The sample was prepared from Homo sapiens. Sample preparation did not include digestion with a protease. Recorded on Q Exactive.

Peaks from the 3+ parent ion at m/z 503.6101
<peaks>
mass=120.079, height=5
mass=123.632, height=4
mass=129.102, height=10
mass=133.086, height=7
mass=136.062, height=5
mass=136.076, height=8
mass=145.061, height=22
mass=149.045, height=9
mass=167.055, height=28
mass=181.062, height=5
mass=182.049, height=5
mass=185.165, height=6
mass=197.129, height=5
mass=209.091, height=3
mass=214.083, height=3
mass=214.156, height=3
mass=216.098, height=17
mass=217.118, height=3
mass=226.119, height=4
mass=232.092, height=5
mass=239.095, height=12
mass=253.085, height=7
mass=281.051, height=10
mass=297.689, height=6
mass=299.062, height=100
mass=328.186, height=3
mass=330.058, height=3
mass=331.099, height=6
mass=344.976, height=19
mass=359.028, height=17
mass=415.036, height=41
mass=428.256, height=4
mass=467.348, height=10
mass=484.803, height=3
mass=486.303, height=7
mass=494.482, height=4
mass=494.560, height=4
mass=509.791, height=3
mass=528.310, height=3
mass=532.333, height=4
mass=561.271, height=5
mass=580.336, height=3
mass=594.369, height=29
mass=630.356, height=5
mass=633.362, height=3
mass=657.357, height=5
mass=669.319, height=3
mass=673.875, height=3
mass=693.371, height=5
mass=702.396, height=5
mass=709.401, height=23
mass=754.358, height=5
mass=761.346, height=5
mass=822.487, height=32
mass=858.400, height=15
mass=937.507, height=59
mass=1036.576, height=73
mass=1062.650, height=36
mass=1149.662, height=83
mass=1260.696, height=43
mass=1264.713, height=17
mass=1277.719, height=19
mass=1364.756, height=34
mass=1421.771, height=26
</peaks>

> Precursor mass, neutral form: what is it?
The calculation (m/z − 1.00728) × 3 returns 1507.808 Da.

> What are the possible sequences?
1. SGSQIVDIDKRKY (firm)

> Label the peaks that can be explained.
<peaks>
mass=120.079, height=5 unknown
mass=123.632, height=4 unknown
mass=129.102, height=10 unknown
mass=133.086, height=7 unknown
mass=136.062, height=5 unknown
mass=136.076, height=8 imm(Y)
mass=145.061, height=22 b2
mass=149.045, height=9 unknown
mass=167.055, height=28 unknown
mass=181.062, height=5 unknown
mass=182.049, height=5 unknown
mass=185.165, height=6 unknown
mass=197.129, height=5 unknown
mass=209.091, height=3 unknown
mass=214.083, height=3 b3-H2O
mass=214.156, height=3 unknown
mass=216.098, height=17 internal SQ
mass=217.118, height=3 unknown
mass=226.119, height=4 unknown
mass=232.092, height=5 b3
mass=239.095, height=12 unknown
mass=253.085, height=7 unknown
mass=281.051, height=10 unknown
mass=297.689, height=6 y4^2
mass=299.062, height=100 unknown
mass=328.186, height=3 internal IVD
mass=330.058, height=3 unknown
mass=331.099, height=6 unknown
mass=344.976, height=19 unknown
mass=359.028, height=17 unknown
mass=415.036, height=41 unknown
mass=428.256, height=4 unknown
mass=467.348, height=10 unknown
mass=484.803, height=3 unknown
mass=486.303, height=7 unknown
mass=494.482, height=4 unknown
mass=494.560, height=4 unknown
mass=509.791, height=3 y8-H2O^2
mass=528.310, height=3 unknown
mass=532.333, height=4 unknown
mass=561.271, height=5 unknown
mass=580.336, height=3 unknown
mass=594.369, height=29 y4
mass=630.356, height=5 y10-H2O^2
mass=633.362, height=3 unknown
mass=657.357, height=5 unknown
mass=669.319, height=3 b7-H2O
mass=673.875, height=3 y11-H2O^2
mass=693.371, height=5 unknown
mass=702.396, height=5 unknown
mass=709.401, height=23 y5
mass=754.358, height=5 unknown
mass=761.346, height=5 unknown
mass=822.487, height=32 y6
mass=858.400, height=15 unknown
mass=937.507, height=59 y7
mass=1036.576, height=73 y8
mass=1062.650, height=36 unknown
mass=1149.662, height=83 y9
mass=1260.696, height=43 y10-NH3
mass=1264.713, height=17 unknown
mass=1277.719, height=19 y10
mass=1364.756, height=34 y11
mass=1421.771, height=26 y12
</peaks>

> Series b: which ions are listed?
b2 and b3.

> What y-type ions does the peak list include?
y4, y5, y6, y7, y8, y9, y10, y11 and y12.

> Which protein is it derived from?
Gamma-aminobutyric acid receptor-associated protein-like 2 (GABARAPL2, P60520), residues 37 to 49.

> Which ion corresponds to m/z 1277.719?
m/z 1277.719 represents y10, namely the last 10 residues (QIVDIDKRKY), charge 1+.